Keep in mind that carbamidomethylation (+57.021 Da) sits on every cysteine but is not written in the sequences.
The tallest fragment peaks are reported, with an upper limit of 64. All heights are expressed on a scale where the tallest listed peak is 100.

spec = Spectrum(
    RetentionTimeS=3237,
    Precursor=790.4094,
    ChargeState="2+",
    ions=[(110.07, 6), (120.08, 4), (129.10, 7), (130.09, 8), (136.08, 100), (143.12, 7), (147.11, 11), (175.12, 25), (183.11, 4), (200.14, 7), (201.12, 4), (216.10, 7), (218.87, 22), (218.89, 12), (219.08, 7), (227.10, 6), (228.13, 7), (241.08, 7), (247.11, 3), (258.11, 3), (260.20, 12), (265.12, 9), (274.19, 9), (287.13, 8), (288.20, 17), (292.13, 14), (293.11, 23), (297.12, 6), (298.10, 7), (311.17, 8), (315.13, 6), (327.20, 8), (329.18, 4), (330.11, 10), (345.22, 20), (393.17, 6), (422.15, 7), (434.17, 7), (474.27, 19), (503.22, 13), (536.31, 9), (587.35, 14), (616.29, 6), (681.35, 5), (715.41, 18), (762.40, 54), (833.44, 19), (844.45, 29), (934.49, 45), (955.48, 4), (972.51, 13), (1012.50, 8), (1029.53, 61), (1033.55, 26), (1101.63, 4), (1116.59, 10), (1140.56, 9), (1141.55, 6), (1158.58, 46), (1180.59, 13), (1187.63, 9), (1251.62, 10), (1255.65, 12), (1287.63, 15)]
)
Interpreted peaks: 120.08 -> Imm-F, 129.10 -> y1-H2O, 130.09 -> y1-NH3, 147.11 -> y1, 183.11 -> b2-H2O, 201.12 -> b2, 260.20 -> y2, 287.13 -> SQA internal, 311.17 -> b3-H2O, 329.18 -> b3, 434.17 -> SQAM[+15.9949] internal, 503.22 -> PEFE internal, 536.31 -> y4, 616.29 -> PEFEL internal, 762.40 -> y6, 833.44 -> y7, 934.49 -> y8, 1033.55 -> y9, 1116.59 -> y10-CH4SO, 1180.59 -> y10, 1187.63 -> y11-CH4SO, 1251.62 -> y11
Possible identities:
#1 LSQAM[+15.9949]VTAPEFELK	0.99
Modifications: oxidation on M5; Error: +5.0 ppm; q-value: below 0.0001; Source protein: PDZ and LIM domain protein Zasp (Zasp52, A1ZA47); Protein positions: 942-955
Further peaks fit a co-eluting peptide: GAYEEGQEQLEAVR/2 at m/z 789.88, with 175.12 -> y1, 274.19 -> y2, 292.13 -> b3, 345.22 -> y3, 474.27 -> y4, 587.35 -> y5, 715.41 -> y6, 844.45 -> y7, 972.51 -> y8, 1029.53 -> y9, 1158.58 -> y10

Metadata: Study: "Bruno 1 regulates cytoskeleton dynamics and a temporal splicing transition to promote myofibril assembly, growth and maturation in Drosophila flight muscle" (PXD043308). Taxonomy: Drosophila melanogaster. Recorded for this sample: material: flight muscle. Cleavage enzyme: trypsin. These are HCD spectra acquired on Q Exactive HF.